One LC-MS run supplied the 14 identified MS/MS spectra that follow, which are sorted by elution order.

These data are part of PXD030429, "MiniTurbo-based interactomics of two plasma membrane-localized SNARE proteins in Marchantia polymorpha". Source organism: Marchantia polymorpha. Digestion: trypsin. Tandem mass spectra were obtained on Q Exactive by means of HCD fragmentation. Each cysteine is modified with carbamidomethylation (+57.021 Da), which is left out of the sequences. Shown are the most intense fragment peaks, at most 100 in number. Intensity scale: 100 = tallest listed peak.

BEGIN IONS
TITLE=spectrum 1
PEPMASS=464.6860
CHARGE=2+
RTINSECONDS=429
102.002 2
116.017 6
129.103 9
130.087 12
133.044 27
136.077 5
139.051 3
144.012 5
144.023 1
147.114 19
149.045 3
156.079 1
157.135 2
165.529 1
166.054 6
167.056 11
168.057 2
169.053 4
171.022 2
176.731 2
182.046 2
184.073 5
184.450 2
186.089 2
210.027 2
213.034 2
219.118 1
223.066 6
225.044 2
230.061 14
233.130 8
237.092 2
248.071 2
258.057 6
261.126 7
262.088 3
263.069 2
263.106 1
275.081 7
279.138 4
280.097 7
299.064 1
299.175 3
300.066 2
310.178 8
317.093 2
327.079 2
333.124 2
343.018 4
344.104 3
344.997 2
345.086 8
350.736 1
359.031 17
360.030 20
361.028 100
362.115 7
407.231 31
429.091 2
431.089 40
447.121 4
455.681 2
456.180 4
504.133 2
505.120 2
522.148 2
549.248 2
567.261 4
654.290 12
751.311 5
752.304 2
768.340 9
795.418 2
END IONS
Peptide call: CNSCPYK, probability 99%
Modified residues: only the fixed ones
Theoretical neutral mass: 927.3579 Da
From protein: Anamorsin homolog (Mp_5g14280, A0AAF6BI97)
Species: Marchantia polymorpha
Annotated peaks: 407.231: y3, 133.044: a1, 147.114: y1, 654.290: y5, 130.087: y1-NH3, 129.103: y1-H2O, 768.340: y6, 310.178: y2, 345.086: b3-NH3, 275.081: b2, 362.115: b3, 258.057: b2-NH3, 136.077: immonium Y, 751.311: y6-NH3, 567.261: y4, 456.180: parent-NH3^2, 344.104: b3-H2O, 455.681: parent-H2O^2, 549.248: y4-H2O, 522.148: b4, 504.133: b4-H2O, 505.120: b4-NH3

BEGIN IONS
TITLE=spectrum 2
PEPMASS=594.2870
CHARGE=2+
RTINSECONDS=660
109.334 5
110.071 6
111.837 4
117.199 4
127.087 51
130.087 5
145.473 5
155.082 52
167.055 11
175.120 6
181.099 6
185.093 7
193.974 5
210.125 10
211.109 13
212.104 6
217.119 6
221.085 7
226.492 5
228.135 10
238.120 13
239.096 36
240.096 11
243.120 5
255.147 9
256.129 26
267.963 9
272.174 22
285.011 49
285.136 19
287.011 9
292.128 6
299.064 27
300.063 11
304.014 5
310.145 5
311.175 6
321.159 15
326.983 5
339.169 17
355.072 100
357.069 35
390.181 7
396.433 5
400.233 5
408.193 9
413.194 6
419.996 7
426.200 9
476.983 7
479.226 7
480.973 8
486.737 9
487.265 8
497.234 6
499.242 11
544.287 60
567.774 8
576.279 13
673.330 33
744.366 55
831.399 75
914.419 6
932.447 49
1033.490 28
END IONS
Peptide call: GPTTSAEGSQPR, probability 99%
Modified residues: none
Theoretical neutral mass: 1186.5578 Da
Annotated peaks: 831.399: y8, 544.287: y5, 744.366: y7, 155.082: b2, 127.087: a2, 932.447: y9, 673.330: y6, 1033.490: y10, 256.129: b3, 272.174: y2, 339.169: b4-H2O, 238.120: b3-H2O, 228.135: a3, 426.200: b5-H2O, 255.147: y2-NH3, 487.265: y4, 497.234: b6-H2O, 175.120: y1, 400.233: y3

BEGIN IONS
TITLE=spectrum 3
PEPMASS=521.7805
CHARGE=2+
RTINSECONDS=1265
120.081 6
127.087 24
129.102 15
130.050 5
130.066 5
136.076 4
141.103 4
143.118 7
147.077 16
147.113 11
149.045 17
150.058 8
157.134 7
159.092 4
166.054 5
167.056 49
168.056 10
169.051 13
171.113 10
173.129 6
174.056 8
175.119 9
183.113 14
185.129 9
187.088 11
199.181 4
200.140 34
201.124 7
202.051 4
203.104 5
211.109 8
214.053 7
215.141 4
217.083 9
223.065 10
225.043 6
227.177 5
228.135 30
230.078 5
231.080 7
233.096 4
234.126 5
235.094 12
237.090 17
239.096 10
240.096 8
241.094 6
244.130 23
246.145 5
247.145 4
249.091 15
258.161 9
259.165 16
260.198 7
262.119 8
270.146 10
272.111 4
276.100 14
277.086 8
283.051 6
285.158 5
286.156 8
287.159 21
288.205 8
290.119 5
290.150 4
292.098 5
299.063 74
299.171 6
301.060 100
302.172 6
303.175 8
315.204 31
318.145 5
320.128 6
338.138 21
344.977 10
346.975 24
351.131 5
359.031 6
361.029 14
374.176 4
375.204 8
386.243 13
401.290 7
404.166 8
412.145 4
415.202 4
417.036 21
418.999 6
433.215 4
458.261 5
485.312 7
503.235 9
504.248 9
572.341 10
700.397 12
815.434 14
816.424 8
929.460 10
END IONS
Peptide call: INDGASVAPAK, probability 99%
Modified residues: none
Theoretical neutral mass: 1041.5455 Da
Annotated peaks: 200.140: a2, 315.204: y3, 228.135: b2, 129.102: y1-H2O, 815.434: y9, 386.243: y4, 700.397: y8, 147.113: y1, 572.341: y6, 929.460: y10, 211.109: b2-NH3, 485.312: y5, 201.124: y2-NH3

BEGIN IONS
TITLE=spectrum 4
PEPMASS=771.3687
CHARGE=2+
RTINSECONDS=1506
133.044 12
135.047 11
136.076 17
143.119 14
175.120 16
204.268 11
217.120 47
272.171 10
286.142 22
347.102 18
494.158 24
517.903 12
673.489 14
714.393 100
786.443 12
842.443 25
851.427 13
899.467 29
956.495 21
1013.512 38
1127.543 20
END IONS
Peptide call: AVDENGGGGAPAASAAAR, probability 90%
Modified residues: none
Theoretical neutral mass: 1540.7230 Da
From protein: non-specific serine/threonine protein kinase (AXG93_3444s1000, A0A176VZE2)
Species: Marchantia polymorpha
Annotated peaks: 714.393: y8, 1013.512: y13, 899.467: y11, 842.443: y10, 286.142: b3, 956.495: y12, 1127.543: y14, 175.120: y1, 143.119: a2

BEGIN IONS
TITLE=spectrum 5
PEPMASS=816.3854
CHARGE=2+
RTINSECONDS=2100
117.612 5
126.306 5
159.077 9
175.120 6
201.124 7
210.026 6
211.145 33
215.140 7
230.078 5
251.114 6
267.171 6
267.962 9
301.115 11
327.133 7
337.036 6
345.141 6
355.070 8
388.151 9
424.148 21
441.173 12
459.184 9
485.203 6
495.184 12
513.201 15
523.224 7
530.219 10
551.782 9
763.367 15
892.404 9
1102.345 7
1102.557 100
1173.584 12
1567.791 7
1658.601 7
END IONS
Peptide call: SANDAAPLESNGGVSSR, probability 90%
Modified residues: none
Theoretical neutral mass: 1630.7547 Da
From protein: COP1-interacting protein 7 (AXG93_3544s1010, A0A176VPS5)
Species: Marchantia polymorpha
Annotated peaks: 1102.557: y11, 211.145: int(PL), 513.201: b6-NH3, 763.367: y8, 441.173: b5-H2O, 1173.584: y12, 301.115: int(AND), 530.219: b6, 159.077: b2, 551.782: y11^2, 459.184: b5, 892.404: y9, 388.151: b4, 175.120: y1, 230.078: int(ND)

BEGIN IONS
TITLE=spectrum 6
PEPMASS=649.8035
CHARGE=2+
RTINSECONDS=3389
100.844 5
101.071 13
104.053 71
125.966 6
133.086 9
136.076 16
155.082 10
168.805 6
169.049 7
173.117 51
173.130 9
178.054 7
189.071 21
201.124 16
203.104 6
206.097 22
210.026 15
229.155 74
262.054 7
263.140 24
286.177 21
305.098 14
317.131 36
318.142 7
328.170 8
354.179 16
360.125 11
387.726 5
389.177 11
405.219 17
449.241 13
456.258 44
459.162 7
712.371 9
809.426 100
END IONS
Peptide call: (ac)-MMGQPGAQPPSR, probability 90%
Modified residues: acetylation on the N-terminus
Theoretical neutral mass: 1297.5907 Da
From protein: C2H2-type domain-containing protein (AXG93_2294s1380, A0A176WEI8)
Species: Marchantia polymorpha
Annotated peaks: 809.426: y8, 104.053: immonium M, 456.258: y4, 405.219: y8^2, 354.179: int(QPGA), 305.098: b2, 101.071: immonium Q, 712.371: y7

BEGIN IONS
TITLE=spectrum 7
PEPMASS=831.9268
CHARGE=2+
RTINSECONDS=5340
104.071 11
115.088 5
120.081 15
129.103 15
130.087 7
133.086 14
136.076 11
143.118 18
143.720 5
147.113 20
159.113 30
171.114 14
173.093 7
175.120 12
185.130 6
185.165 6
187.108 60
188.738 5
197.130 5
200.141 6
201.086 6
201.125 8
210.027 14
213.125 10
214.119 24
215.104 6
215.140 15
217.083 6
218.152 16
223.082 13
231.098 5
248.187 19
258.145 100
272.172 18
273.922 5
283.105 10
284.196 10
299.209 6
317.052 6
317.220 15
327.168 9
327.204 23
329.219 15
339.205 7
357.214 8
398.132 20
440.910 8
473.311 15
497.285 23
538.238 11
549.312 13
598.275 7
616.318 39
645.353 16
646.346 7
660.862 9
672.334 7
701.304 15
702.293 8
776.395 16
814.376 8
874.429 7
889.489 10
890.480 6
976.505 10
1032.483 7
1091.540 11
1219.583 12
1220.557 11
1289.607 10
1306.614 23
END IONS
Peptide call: SVAVSENSLMGDGVVAK, probability 90%
Modified residues: none
Theoretical neutral mass: 1661.8294 Da
From protein: Uncharacterized protein (AXG93_517s1380, A0A176VJN6)
Species: Marchantia polymorpha
Annotated peaks: 258.145: b3, 187.108: b2, 159.113: a2, 1306.614: y13, 327.204: int(GVVA), 147.113: y1, 776.395: y8, 645.353: y7, 218.152: y2, 129.103: y1-H2O, 329.219: a4, 473.311: y5, 317.220: y3, 1219.583: y12, 976.505: y10, 889.489: y9, 1289.607: y13-NH3, 357.214: b4, 201.125: y2-NH3, 339.205: b4-H2O, 130.087: y1-NH3, 299.209: y3-H2O, 200.141: y2-H2O

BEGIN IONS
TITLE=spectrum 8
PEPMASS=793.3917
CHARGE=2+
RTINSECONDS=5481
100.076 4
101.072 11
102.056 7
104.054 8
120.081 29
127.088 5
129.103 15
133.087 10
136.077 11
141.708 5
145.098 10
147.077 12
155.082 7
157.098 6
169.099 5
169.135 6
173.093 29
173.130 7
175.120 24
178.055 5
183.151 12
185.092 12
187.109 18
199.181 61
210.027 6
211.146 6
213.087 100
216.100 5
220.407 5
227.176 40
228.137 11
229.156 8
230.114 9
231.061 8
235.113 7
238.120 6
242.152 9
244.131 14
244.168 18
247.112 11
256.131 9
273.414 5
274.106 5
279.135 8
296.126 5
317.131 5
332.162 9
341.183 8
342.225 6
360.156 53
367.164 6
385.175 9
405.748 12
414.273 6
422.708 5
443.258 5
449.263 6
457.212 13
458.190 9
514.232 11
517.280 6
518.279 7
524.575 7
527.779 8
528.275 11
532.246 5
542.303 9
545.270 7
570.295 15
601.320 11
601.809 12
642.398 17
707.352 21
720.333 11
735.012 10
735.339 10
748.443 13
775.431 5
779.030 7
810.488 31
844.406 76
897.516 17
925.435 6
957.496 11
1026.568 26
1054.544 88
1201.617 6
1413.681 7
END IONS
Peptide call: ATPDFPLPGTESEPK, probability 90%
Modified residues: none
Theoretical neutral mass: 1584.7672 Da
From protein: Uncharacterized protein (Mp_4g05140, A0AAF6B6J3)
Species: Marchantia polymorpha
Annotated peaks: 1054.544: y10, 844.406: y8, 360.156: int(PDF), 173.093: b2, 120.081: immonium F, 707.352: y13^2, 244.168: y2, 570.295: int(PDFPL), 129.103: y1-H2O, 457.212: int(PDFP), 601.320: y11^2, 514.232: b5-H2O, 957.496: y9, 145.098: a2, 256.131: int(PGT), 385.175: b4, 242.152: a3, 527.779: y10^2, 102.056: immonium E, 1413.681: y13, 155.082: b2-H2O, 238.120: int(PGT-H2O), 1201.617: y11, 367.164: b4-H2O, 532.246: b5, 422.708: y8^2

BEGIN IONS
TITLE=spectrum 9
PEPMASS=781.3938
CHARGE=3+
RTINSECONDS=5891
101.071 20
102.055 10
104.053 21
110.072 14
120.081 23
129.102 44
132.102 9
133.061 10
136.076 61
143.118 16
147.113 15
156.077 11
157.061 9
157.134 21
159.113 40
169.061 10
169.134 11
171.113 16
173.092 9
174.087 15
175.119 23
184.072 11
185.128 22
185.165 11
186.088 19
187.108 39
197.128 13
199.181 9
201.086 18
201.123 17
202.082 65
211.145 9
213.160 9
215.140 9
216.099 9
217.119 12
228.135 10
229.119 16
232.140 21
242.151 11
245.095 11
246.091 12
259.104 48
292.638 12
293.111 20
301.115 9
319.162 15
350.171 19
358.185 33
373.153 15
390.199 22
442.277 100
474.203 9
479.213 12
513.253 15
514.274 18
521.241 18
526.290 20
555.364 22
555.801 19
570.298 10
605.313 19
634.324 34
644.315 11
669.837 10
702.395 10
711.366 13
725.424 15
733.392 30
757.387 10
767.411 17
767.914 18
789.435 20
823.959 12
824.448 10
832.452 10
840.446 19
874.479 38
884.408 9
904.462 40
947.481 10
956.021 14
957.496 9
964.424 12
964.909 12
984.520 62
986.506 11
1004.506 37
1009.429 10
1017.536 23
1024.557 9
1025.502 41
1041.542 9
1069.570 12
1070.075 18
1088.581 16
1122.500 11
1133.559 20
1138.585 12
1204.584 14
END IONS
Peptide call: GQDIRPVGSDIAEGDVVLMAGDK, probability 99%
Modified residues: none
Theoretical neutral mass: 2341.1584 Da
Annotated peaks: 129.102: y1-H2O, 1025.502: b10, 1004.506: y10, 634.324: y6, 733.392: y7, 390.199: y4, 104.053: immonium M, 1133.559: y11, 101.071: immonium Q, 186.088: b2, 605.313: b12^2, 521.241: y5, 147.113: y1, 319.162: y3, 513.253: b10^2, 1204.584: y12, 1138.585: b11, 986.506: y10-H2O, 947.481: y9, 102.055: immonium E, 832.452: y8, 669.837: b13^2, 570.298: b5, 169.061: b2-NH3, 301.115: b3

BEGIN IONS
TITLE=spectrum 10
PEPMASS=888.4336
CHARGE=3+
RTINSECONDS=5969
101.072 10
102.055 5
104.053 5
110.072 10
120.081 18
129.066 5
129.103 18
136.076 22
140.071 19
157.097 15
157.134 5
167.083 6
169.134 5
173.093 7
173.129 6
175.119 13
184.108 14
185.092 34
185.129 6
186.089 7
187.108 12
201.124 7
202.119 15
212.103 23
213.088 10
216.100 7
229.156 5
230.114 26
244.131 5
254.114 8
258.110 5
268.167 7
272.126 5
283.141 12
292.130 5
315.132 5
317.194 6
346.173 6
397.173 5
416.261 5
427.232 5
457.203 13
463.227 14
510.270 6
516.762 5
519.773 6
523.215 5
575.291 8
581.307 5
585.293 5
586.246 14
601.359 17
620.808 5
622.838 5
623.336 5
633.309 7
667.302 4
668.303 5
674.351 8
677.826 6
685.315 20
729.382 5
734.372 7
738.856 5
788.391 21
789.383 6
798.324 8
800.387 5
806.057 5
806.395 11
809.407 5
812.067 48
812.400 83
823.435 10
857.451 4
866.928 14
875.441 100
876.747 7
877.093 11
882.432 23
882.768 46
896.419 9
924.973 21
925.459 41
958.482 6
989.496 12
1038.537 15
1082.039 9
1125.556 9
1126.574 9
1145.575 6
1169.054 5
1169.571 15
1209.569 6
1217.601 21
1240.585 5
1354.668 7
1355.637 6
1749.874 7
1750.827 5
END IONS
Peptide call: QTPSSGQEVPNALNAMLHNEEVAAR, probability 99%
Modified residues: none
Theoretical neutral mass: 2662.2769 Da
Annotated peaks: 875.441: y16^2, 812.400: y23^3 isotope, 812.067: y23^3, 882.768: parent-NH3^3, 925.459: y8, 185.092: int(PS), 230.114: b2, 212.103: b2-H2O, 882.432: parent-H2O^3, 788.391: y7, 924.973: y17^2, 1217.601: y23^2, 202.119: a2, 1038.537: y9, 1169.571: y10, 157.097: int(PS-CO), 586.246: int(PSSGQE), 463.227: y8^2, 866.928: y16-NH3^2, 457.203: int(PSSGQ), 175.119: y1, 989.496: y18^2, 283.141: int(PNA), 110.072: immonium H, 213.088: b2-NH3, 101.072: a1, 1082.039: y20^2, 1125.556: y21^2, 896.419: b9-H2O, 674.351: y6, 798.324: b8-NH3, 254.114: int(PSS-H2O), 1354.668: y12, 1749.874: y16, 734.372: y13^2, 186.089: int(GQ), 510.270: int(PNALN), 1209.569: b23^2, 519.773: y9^2, 677.826: y12^2, 185.129: int(AL), 317.194: y3, 167.083: int(PS-H2O), 315.132: int(GQE), 581.307: int(PNALNA), 104.053: immonium M, 1169.054: y22^2, 416.261: y4, 585.293: y10^2, 620.808: y11^2, 668.303: b7-H2O, 102.055: immonium E, 272.126: int(PSS), 397.173: b4-NH3, 258.110: int(QE), 157.134: int(AL-CO)

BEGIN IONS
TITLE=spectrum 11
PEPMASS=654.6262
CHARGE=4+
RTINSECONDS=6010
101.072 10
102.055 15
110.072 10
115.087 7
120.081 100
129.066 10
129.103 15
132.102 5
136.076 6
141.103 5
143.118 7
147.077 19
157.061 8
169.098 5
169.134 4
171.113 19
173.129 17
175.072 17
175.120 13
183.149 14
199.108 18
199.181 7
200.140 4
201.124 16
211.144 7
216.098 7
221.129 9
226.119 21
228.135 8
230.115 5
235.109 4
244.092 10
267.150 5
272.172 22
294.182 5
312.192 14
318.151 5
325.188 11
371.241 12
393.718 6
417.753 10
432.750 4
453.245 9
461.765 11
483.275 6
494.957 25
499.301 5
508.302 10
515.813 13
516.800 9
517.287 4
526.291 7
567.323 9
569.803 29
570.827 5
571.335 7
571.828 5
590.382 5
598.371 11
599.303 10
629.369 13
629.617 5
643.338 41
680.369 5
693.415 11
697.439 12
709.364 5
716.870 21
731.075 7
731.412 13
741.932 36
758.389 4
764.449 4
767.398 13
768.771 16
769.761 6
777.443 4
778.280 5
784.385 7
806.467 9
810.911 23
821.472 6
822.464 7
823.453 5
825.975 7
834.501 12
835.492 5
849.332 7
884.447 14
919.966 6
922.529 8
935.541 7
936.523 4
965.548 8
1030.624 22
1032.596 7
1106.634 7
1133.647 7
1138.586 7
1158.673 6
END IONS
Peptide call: TPLLAREPSPAPQVQPVHVVQPVR, probability 99%
Modified residues: none
Theoretical neutral mass: 2614.4707 Da
From protein: 26S proteasome non-ATPase regulatory subunit 1 homolog (AXG93_2458s1040, A0A176VH78)
Species: Marchantia polymorpha
Annotated peaks: 741.932: y13^2, 494.957: y13^3, 1030.624: y9, 171.113: a2, 199.108: b2, 768.771: y21^3, 102.055: immonium E, 312.192: b3, 731.412: y20^3 isotope, 175.120: y1, 515.813: y9^2, 629.369: y11^2, 697.439: y6, 834.501: y7, 371.241: y3, 598.371: y5, 325.188: int(PQV), 693.415: y12^2, 110.072: immonium H, 417.753: y7^2, 101.072: immonium Q, 453.245: int(PQVQ), 567.323: b11^2, 806.467: y22^3, 965.548: b9, 571.335: y10-NH3^2, 731.075: y20^3, 1133.647: b11, 825.975: y15^2, 483.275: b9^2, 1158.673: y10, 499.301: y4, 294.182: b3-H2O, 777.443: y14^2
Probable co-eluting peptide: SSSSGDQEAFSTFFSETGAGKHVPR/4 at m/z 654.81, with 175.072: b2, 272.172: y2, 508.302: y4, 764.449: y7, 821.472: y8, 922.529: y9

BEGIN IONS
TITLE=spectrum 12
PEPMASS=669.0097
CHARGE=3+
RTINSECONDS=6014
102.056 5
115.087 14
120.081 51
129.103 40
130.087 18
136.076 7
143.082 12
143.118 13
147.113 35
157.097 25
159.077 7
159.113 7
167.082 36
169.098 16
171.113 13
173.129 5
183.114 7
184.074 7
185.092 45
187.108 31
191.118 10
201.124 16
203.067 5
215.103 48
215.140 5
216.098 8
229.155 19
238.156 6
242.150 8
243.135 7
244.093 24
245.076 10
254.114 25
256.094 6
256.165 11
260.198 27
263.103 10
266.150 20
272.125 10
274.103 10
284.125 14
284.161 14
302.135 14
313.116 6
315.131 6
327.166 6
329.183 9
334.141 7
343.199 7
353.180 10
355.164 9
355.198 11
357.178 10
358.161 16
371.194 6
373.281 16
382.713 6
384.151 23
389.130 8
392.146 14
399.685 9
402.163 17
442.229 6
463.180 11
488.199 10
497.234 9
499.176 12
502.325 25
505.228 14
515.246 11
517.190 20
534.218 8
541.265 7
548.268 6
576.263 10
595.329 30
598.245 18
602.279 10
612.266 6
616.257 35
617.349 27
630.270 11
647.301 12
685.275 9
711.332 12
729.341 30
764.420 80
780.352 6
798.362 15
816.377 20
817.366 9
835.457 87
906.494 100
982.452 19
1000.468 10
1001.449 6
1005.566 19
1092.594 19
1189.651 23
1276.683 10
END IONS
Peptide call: VDSADGAISPSVAAFDELLK, probability 99%
Modified residues: none
Theoretical neutral mass: 2004.0052 Da
From protein: C-CAP/cofactor C-like domain-containing protein (AXG93_613s1030, A0A176VNS2)
Species: Marchantia polymorpha
Annotated peaks: 906.494: y8, 835.457: y7, 764.420: y6, 120.081: immonium F, 215.103: b2, 185.092: int(SP), 129.103: y1-H2O, 167.082: int(SP-H2O), 616.257: b7, 147.113: y1, 187.108: a2, 595.329: y11^2, 729.341: b8, 260.198: y2, 617.349: y5, 254.114: int(SPS-H2O), 157.097: int(SP-CO), 502.325: y4, 244.093: int(ADG), 1189.651: y11, 266.150: int(PSV-H2O), 816.377: b9, 982.452: b11-H2O, 1092.594: y10, 1005.566: y9, 598.245: b7-H2O, 130.087: y1-NH3, 201.124: int(IS), 373.281: y3, 358.161: int(DEL), 798.362: b9-H2O, 284.161: int(PSV), 284.125: b3-H2O, 302.135: b3, 505.228: int(FDEL), 115.087: int(AA-CO), 392.146: int(FDE), 171.113: int(VA), 143.118: int(VA-CO), 711.332: b8-H2O, 143.082: int(AA), 463.180: int(AFDE), 355.198: int(PSVA), 1276.683: y12, 488.199: b5, 274.103: int(DSA), 263.103: int(FD), 1000.468: b11, 357.178: int(DGAI), 272.125: int(SPS), 245.076: int(DE), 355.164: b4-H2O, 329.183: int(GAIS), 389.130: int(DSAD), 242.150: int(GAI), 183.114: int(IS-H2O), 159.077: int(SA), 334.141: int(AFD), 243.135: int(EL), 256.094: int(DSA-H2O), 315.131: int(ADGA), 371.194: int(SPSV), 382.713: y6^2, 173.129: int(IS-CO), 102.056: immonium E, 215.140: int(EL-CO), 203.067: int(DS)

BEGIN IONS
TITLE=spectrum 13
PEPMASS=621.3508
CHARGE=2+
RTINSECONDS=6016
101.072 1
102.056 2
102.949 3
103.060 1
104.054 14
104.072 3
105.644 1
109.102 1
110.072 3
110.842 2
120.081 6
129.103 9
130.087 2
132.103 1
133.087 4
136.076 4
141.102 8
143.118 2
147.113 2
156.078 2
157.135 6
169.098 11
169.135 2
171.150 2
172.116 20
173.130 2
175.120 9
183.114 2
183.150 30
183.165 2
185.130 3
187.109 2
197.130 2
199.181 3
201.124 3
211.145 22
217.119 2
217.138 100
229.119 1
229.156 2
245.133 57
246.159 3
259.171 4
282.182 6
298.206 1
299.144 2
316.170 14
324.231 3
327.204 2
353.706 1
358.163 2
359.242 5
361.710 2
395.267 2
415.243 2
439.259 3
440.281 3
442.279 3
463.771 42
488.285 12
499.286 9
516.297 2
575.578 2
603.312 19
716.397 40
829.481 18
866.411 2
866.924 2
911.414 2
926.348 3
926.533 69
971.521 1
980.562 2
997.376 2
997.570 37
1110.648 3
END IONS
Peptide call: MIAPIIDELAR, probability 99%
Modified residues: none
Theoretical neutral mass: 1240.6849 Da
Annotated peaks: 217.138: a2, 926.533: y8, 245.133: b2, 463.771: y8^2, 716.397: y6, 997.570: y9, 183.150: int(PI-CO), 211.145: int(PI), 603.312: y5, 829.481: y7, 104.054: immonium M, 316.170: b3, 488.285: y4, 169.098: int(AP), 499.286: y9^2, 175.120: y1, 141.102: int(AP-CO), 282.182: int(IAP), 157.135: int(IA-CO), 359.242: y3, 1110.648: y10, 439.259: int(PIID), 324.231: int(PII), 246.159: y2, 201.124: int(ID-CO), 185.130: int(IA), 102.056: immonium E, 358.163: int(IDE), 395.267: int(IAPI), 415.243: y7^2, 229.119: int(ID)

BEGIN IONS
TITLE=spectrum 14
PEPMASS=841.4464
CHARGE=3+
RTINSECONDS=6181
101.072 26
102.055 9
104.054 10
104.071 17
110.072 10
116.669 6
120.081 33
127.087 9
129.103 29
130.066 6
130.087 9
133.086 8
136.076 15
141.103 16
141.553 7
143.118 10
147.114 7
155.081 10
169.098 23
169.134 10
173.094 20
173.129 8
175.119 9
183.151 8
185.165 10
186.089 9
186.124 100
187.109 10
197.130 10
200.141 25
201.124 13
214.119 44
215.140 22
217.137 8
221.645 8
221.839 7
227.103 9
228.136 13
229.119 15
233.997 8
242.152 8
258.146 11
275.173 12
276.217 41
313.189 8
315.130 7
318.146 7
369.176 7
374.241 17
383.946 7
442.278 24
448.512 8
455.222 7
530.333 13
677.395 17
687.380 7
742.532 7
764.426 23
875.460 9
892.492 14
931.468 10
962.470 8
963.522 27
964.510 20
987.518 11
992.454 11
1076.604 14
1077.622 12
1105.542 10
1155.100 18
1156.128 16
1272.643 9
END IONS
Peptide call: NVGPEITEHDLLQLAQSFGVVQK, probability 90%
Modified residues: none
Theoretical neutral mass: 2521.3177 Da
Annotated peaks: 186.124: a2, 214.119: b2, 120.081: immonium F, 129.103: y1-H2O, 963.522: y9, 101.072: immonium Q, 764.426: y7, 1155.100: y21^2, 677.395: y6, 374.241: y3, 892.492: y8, 1076.604: y10, 530.333: y5, 275.173: y2, 258.146: y2-NH3, 110.072: immonium H, 875.460: y8-NH3, 102.055: immonium E, 130.087: y1-NH3, 313.189: int(QLA), 147.114: y1